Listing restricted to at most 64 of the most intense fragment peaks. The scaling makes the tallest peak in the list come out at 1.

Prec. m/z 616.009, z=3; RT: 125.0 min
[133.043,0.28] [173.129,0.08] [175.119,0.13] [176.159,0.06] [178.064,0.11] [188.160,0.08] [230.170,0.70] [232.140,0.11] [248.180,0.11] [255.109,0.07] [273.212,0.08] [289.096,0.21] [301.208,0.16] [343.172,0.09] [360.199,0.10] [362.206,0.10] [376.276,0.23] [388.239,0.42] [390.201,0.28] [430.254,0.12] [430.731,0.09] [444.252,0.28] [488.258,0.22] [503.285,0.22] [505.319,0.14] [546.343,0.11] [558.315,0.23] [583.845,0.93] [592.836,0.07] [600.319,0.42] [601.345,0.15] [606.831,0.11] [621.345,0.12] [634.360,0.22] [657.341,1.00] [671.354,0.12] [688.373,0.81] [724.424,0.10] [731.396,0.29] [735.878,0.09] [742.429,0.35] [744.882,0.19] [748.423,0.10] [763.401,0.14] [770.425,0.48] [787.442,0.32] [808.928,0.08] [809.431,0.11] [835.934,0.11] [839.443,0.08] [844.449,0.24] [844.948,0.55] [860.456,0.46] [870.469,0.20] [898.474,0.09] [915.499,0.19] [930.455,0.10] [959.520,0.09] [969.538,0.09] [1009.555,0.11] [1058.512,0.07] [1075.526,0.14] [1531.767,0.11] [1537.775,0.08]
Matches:
- [TMT6plex]-C[Carbamidomethyl]LLDRVPEEEK[TMT6plex] [99%]
Modified residues: a TMT 6/10/11-plex tag on the N-terminus, carbamidomethylation on C1 and a TMT 6/10/11-plex tag on K11
Formula: C74[13C]8H138N18[15N]2O25S
Calculated mass: 1845.0072 Da
Explained intensity: 32%
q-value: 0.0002
Organism: Homo sapiens
Measured neutral mass: 1845.005 Da
Stretches of unproven order: L3-D4
Assignments:
y1 376.28
y2 505.32
y3 634.36
y4 763.40
y5 860.46
y5++ 430.73
y6 959.52
y7++ 558.32
b1 390.20
b2 503.29
b4 731.40
b5++ 444.25
b8++ 606.83
b9++ 671.35
b10++ 735.88
b5-NH3 870.47
b6-NH3 969.54
a1 362.21
immonium C(cam) 133.04
cleaved tag 230.17
Looks chimeric with: [TMT6plex]-ASPDGLC[Carbamidomethyl]QVSLQQGR, charge 3, m/z 615.65; its peaks: y1 175.12, y2 232.14, y3 360.20, b2 388.24, y4 488.26, b4 600.32, y5 601.35, b5 657.34, y6 688.37, b6 770.43, y7 787.44, y8 915.50, b7 930.46, b8 1058.51, y9 1075.53

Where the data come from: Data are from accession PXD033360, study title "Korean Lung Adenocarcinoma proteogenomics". Organism(s): Homo sapiens. Enzymatic digestion was performed using trypsin. Precursors were fragmented using HCD; instrument: Q Exactive.